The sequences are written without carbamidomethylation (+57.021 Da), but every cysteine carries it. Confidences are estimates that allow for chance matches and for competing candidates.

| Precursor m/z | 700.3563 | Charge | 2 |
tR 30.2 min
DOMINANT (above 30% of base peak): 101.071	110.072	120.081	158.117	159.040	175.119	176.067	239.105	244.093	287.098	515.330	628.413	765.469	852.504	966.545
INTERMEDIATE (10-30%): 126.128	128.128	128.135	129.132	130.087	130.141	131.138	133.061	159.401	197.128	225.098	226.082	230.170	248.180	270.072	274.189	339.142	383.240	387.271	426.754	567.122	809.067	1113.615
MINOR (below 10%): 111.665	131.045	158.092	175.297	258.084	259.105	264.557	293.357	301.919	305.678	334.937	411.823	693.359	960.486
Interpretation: [Carbamyl]-DQFNSHIQLVR (99%)
Modified residues: carbamylation on the N-terminus; Formula: C60H94N20O19; Calculated monoisotopic mass: 1398.7004 Da; Precursor error: -1.7 ppm; Matched intensity: 63%; Backbone bonds with an ion: 10 of 10; From protein: RING finger protein 214 (RNF214, Q8ND24); Residues: 413-423; Species: Homo sapiens; Residues the ladder does not order: none
Peak annotations: Imm-Q = 101.071, Imm-H = 110.072, Imm-F = 120.081, a(1) = 131.045, y(1)-NH3 = 158.092, b(1) = 159.040, y(1) = 175.119, int. SH = 225.098, a(2) = 259.105, b(2)-NH3 = 270.072, y(2) = 274.189, b(2) = 287.098, int. NSH = 339.142, y(6)²⁺ = 383.240, y(3) = 387.271, y(7)²⁺ = 426.754, y(4) = 515.330, y(5) = 628.413, y(6) = 765.469, y(7) = 852.504, y(8) = 966.545, y(9) = 1113.615

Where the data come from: Sample from Homo sapiens. Sample details: strain: U1810; material: lung cancer cell line cells; time: 32 h after transfection; method: TMT-10plex, HiRIEF, Q Exactive. Protease used: trypsin. Dissociation method: HCD.